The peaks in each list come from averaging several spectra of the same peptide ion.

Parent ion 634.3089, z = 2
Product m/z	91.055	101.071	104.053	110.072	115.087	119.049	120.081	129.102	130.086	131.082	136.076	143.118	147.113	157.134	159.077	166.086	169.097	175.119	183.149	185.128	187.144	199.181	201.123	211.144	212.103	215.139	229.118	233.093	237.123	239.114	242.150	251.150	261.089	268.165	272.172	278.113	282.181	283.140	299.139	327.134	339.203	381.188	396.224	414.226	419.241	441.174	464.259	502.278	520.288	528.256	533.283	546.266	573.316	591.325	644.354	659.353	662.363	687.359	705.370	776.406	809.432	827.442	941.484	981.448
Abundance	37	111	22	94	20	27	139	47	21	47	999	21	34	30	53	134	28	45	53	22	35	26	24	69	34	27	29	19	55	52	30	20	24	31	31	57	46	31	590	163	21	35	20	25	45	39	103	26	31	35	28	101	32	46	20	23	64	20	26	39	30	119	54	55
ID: YYNPAIHTAAF, 99%
Calculated mass: 1266.6033 Da; Intensity explained: 70%; Backbone bonds with an ion: 6 of 10; Source protein: Polyamine aminopropyltransferase (speE, P09158); Residues: 263-273; Taxon: Escherichia coli; Stretches of unproven order: P4-A5, H7-A9
Peak annotations: immonium H at 110.072, immonium F at 120.081, immonium Y at 136.076, int AI-CO at 157.134, y1 at 166.086, int PA at 169.097, int AI at 185.128, int NP at 212.103, y2 at 237.123, int HT at 239.114, int IH at 251.150, int YN at 278.113, int PAI at 282.181, int NPA at 283.140, a2 at 299.139, b2 at 327.134, int HTAA at 381.188, int NPAI at 396.224, y8++ at 414.226, int PAIH at 419.241, b3 at 441.174, int PAIHT at 520.288, y5-H2O at 528.256, y5 at 546.266, int PAIHTA at 591.325, y6 at 659.353, y8-H2O at 809.432, y8 at 827.442, y9 at 941.484

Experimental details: In terms of species, the sample is from Escherichia coli. The spectra were recorded with HCD fragmentation.